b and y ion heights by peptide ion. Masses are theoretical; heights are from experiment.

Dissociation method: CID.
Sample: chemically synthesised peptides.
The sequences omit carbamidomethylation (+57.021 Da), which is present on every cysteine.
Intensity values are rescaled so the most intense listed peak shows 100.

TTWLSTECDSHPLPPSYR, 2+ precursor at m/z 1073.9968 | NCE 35
BEGIN PEAKS
338.182/0.8 "y2"
389.182/1.4 "b3"
425.214/1.4 "y3"
502.266/1.6 "b4"
522.267/4.9 "y4"
527.277/0.2 "y9++"
584.791/0.5 "y10++"
589.298/0.7 "b5"
619.320/100.0 "y5"
664.806/0.4 "y11++"
690.346/0.6 "b6"
708.298/0.2 "b12++"
729.328/0.3 "y12++"
732.404/3.7 "y6"
764.840/0.4 "b13++"
779.851/3.3 "y13++"
813.367/0.4 "b14++"
819.388/1.2 "b7"
823.367/8.9 "y14++"
829.457/81.6 "y7"
879.909/11.0 "y15++"
905.409/0.1 "b16++"
966.516/11.4 "y8"
972.949/14.9 "y16++"
979.419/1.1 "b8"
986.941/0.3 "b17++"
1053.548/31.1 "y9"
1094.446/4.0 "b9"
1168.575/5.7 "y10"
1181.478/2.3 "b10"
1318.537/35.1 "b11"
1328.605/13.6 "y11"
1415.590/4.3 "b12"
1457.648/6.2 "y12"
1528.674/81.8 "b13"
1558.695/6.1 "y13"
1625.726/2.7 "b14"
1645.728/13.2 "y14"
1722.779/0.5 "b15"
1758.812/1.6 "y15"
1809.811/0.8 "b16"
1944.891/0.7 "y16"
1972.875/3.3 "b17"
END PEAKS

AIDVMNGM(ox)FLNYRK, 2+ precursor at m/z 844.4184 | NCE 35
BEGIN PEAKS
300.155/33.9 "b3"
303.214/14.5 "y2"
399.224/18.9 "b4"
466.277/26.1 "y3"
494.258/3.3 "y7++"
522.768/2.0 "y8++"
530.264/16.6 "b5"
579.790/4.7 "y9++"
580.320/64.7 "y4"
644.307/21.3 "b6"
645.310/36.1 "y10++"
693.404/37.7 "y5"
694.844/100.0 "y11++"
701.329/14.2 "b7"
752.358/83.6 "y12++"
771.366/19.3 "b13++"
808.900/38.7 "y13++"
840.473/0.7 "y6"
848.364/3.0 "b8"
987.508/16.9 "y7"
995.432/9.8 "b9"
1044.530/65.6 "y8"
1108.517/10.4 "b10"
1158.572/68.7 "y9"
1222.559/11.7 "b11"
1289.613/61.1 "y10"
1385.623/3.0 "b12"
1388.681/3.8 "y11"
1503.708/8.1 "y12"
1541.724/8.8 "b13"
END PEAKS

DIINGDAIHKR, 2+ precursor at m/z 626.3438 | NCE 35
BEGIN PEAKS
175.119/1.3 "y1"
229.118/18.9 "b2"
303.214/6.6 "y2"
342.202/6.7 "b3"
370.214/3.0 "y6++"
398.725/5.4 "y7++"
440.273/28.1 "y3"
455.746/34.4 "y8++"
456.245/34.4 "b4"
475.241/2.4 "b9++"
512.288/100.0 "y9++"
513.267/8.6 "b5"
539.288/8.5 "b10++"
553.357/10.8 "y4"
568.830/69.4 "y10++"
699.331/4.1 "b7"
739.421/9.1 "y6"
796.442/34.5 "y7"
812.415/4.4 "b8"
910.485/40.3 "y8"
949.474/9.0 "b9"
1023.569/14.8 "y9"
1077.569/17.6 "b10"
END PEAKS

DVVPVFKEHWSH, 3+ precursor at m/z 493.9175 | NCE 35
BEGIN PEAKS
156.077/2.9 "y1"
215.098/32.0 "y3++"
215.103/32.0 "b2"
243.109/1.5 "y2"
283.627/0.5 "y4++"
314.171/11.5 "b3"
348.148/0.5 "y5++"
393.231/0.7 "b7++"
411.224/1.0 "b4"
412.196/1.4 "y6++"
429.188/3.8 "y3"
457.753/1.0 "b8++"
485.730/1.7 "y7++"
510.292/1.0 "b5"
526.282/0.7 "b9++"
535.264/2.4 "y8++"
566.247/2.8 "y4"
583.791/100.0 "y9++"
619.322/4.7 "b10++"
633.325/63.9 "y10++"
657.361/1.0 "b6"
662.838/1.4 "b11++"
682.859/0.6 "y11++"
695.290/1.6 "y5"
785.456/0.3 "b7"
823.385/0.7 "y6"
914.498/0.2 "b8"
970.453/1.7 "y7"
1051.557/0.1 "b9"
1069.521/0.2 "y8"
1166.574/0.1 "y9"
1237.636/0.1 "b10"
END PEAKS

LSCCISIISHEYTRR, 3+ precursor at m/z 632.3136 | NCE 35
BEGIN PEAKS
201.123/3.0 "b2"
216.638/0.5 "y3++"
298.169/1.2 "y4++"
331.220/0.4 "y2"
361.154/1.1 "b3"
362.690/0.5 "y5++"
431.220/2.1 "y6++"
432.268/0.5 "y3"
474.736/2.9 "y7++"
521.185/2.7 "b4"
531.278/5.0 "y8++"
586.284/2.2 "b10++"
587.820/6.6 "y9++"
595.331/4.7 "y4"
634.269/0.1 "b5"
650.805/0.7 "b11++"
687.878/21.0 "y11++"
721.301/1.5 "b6"
724.374/1.0 "y5"
732.336/1.0 "b12++"
767.893/46.8 "y12++"
782.860/0.4 "b13++"
834.385/1.4 "b7"
847.909/100.0 "y13++"
860.911/1.1 "b14++"
861.433/1.8 "y6"
891.425/54.8 "y14++"
947.469/0.5 "b8"
948.465/0.5 "y7"
1034.501/0.2 "b9"
1061.549/0.3 "y8"
1171.560/0.1 "b10"
1174.633/0.1 "y9"
1374.749/0.1 "y11"
END PEAKS

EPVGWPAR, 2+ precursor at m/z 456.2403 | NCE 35
BEGIN PEAKS
175.119/1.6 "y1"
227.103/0.2 "b2"
246.156/1.0 "y2"
265.148/0.4 "y4++"
326.171/0.4 "b3"
343.193/100.0 "y6++"
343.209/100.0 "y3"
383.193/0.6 "b4"
391.719/1.3 "y7++"
529.288/3.1 "y4"
569.272/0.6 "b5"
586.310/7.5 "y5"
666.325/0.1 "b6"
685.378/1.6 "y6"
737.362/1.0 "b7"
782.431/0.1 "y7"
END PEAKS

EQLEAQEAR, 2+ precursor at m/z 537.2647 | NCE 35
BEGIN PEAKS
175.119/11.0 "y1"
246.156/20.1 "y2"
252.132/0.7 "y4++"
258.108/8.4 "b2"
352.172/43.3 "y6++"
371.193/13.5 "b3"
375.199/45.9 "y3"
408.714/26.1 "y7++"
472.743/3.1 "y8++"
500.235/7.6 "b4"
503.257/65.4 "y4"
571.272/2.1 "b5"
574.294/100.0 "y5"
699.331/2.2 "b6"
703.337/80.3 "y6"
816.421/29.5 "y7"
828.373/2.7 "b7"
899.411/2.9 "b8"
944.480/2.8 "y8"
END PEAKS

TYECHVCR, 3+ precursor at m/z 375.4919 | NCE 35
BEGIN PEAKS
168.078/0.1 "y2++"
175.119/1.9 "y1"
217.613/0.6 "y3++"
265.118/21.5 "b2"
286.142/5.0 "y4++"
335.150/4.4 "y2"
346.129/2.2 "b5++"
366.157/13.9 "y5++"
394.161/1.6 "b3"
395.663/0.2 "b6++"
430.679/100.0 "y6++"
434.218/4.2 "y3"
475.678/0.7 "b7++"
512.210/77.7 "y7++"
554.192/0.4 "b4"
571.277/2.9 "y4"
691.250/0.3 "b5"
731.308/0.4 "y5"
790.319/0.1 "b6"
END PEAKS

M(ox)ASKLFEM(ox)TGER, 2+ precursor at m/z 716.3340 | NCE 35
BEGIN PEAKS
219.080/9.8 "b2"
304.162/2.0 "y2"
306.112/8.2 "b3"
361.183/6.3 "y3"
434.207/15.4 "b4"
443.192/2.5 "y7++"
462.231/16.6 "y4"
485.722/0.9 "b8++"
499.734/11.1 "y8++"
536.246/2.9 "b9++"
547.291/40.3 "b5"
563.782/24.4 "y9++"
564.757/9.0 "b10++"
607.298/28.0 "y10++"
609.266/54.4 "y5"
629.278/4.4 "b11++"
642.816/11.2 "y11++"
694.359/63.3 "b6"
738.309/32.6 "y6"
823.402/20.3 "b7"
885.377/100.0 "y7"
970.437/4.3 "b8"
998.461/87.0 "y8"
1071.485/1.9 "b9"
1126.556/17.8 "y9"
1128.506/3.0 "b10"
1213.588/18.5 "y10"
1257.549/11.2 "b11"
1284.625/4.3 "y11"
END PEAKS

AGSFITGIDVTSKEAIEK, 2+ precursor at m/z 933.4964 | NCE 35
BEGIN PEAKS
276.155/4.5 "y2"
363.166/7.0 "b4"
389.239/7.5 "y3"
460.277/17.1 "y4"
476.250/9.6 "b5"
560.298/7.3 "y10++"
577.298/5.8 "b6"
589.319/15.3 "y5"
634.320/11.8 "b7"
639.340/3.3 "b13++"
645.351/8.3 "y12++"
695.875/17.9 "y13++"
703.862/3.3 "b14++"
717.414/8.7 "y6"
739.380/9.7 "b15++"
747.404/13.9 "b8"
752.417/26.5 "y14++"
795.922/4.1 "b16++"
804.446/22.2 "y7"
825.951/23.9 "y15++"
860.444/8.6 "b17++"
862.430/19.6 "b9"
869.467/22.3 "y16++"
897.978/3.8 "y17++"
905.494/56.3 "y8"
961.499/10.3 "b10"
1004.562/50.6 "y9"
1062.547/5.1 "b11"
1119.589/100.0 "y10"
1149.579/1.8 "b12"
1232.673/22.2 "y11"
1277.674/3.8 "b13"
1289.695/84.5 "y12"
1390.742/89.2 "y13"
1406.716/15.9 "b14"
1477.753/13.5 "b15"
1503.826/9.4 "y14"
1590.837/24.2 "b16"
1650.895/0.5 "y15"
1719.880/4.2 "b17"
1737.927/1.1 "y16"
END PEAKS

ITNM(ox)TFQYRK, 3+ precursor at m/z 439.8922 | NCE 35
BEGIN PEAKS
147.113/0.6 "y1"
152.111/1.5 "y2++"
215.139/13.3 "b2"
233.642/0.4 "y3++"
297.672/0.4 "y4++"
303.214/0.5 "y2"
329.182/0.3 "b3"
371.206/1.3 "y5++"
421.730/3.0 "y6++"
466.277/2.4 "y3"
476.217/0.6 "b4"
495.247/5.9 "y7++"
552.269/94.7 "y8++"
577.265/2.4 "b5"
586.282/2.1 "b9++"
594.336/12.0 "y4"
602.793/100.0 "y9++"
724.333/0.5 "b6"
741.404/0.6 "y5"
842.452/0.5 "y6"
852.392/0.2 "b7"
989.487/0.1 "y7"
END PEAKS